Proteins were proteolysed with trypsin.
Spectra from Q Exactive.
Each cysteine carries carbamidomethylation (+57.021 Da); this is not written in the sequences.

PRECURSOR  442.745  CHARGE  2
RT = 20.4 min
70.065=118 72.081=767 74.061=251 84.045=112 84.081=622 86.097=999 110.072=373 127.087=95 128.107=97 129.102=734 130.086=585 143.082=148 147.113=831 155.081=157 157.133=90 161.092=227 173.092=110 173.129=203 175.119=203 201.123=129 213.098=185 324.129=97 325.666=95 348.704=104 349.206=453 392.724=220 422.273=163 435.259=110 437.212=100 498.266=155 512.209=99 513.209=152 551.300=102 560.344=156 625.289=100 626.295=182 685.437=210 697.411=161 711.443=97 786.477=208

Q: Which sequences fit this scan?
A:
1. TSHADLIK (0.99)

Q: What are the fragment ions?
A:
* 86.097 = L/I immonium
* 147.113 = y1+
* 129.102 = y1-H2O+
* 84.081 = K-NH3 immonium
* 130.086 = y1-NH3+
* 110.072 = H immonium
* 74.061 = a1+
* 161.092 = a2+
* 348.704 = y6++
* 625.289 = b6+
* 437.212 = internal HADL
* 512.209 = b5+
* 324.129 = internal HAD

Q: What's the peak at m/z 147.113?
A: The m/z 147.113 peak is y1+, meaning the last residue (K), charge 1+.

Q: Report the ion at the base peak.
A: m/z 86.097, ion L/I immonium, the immonium ion of leucine or isoleucine.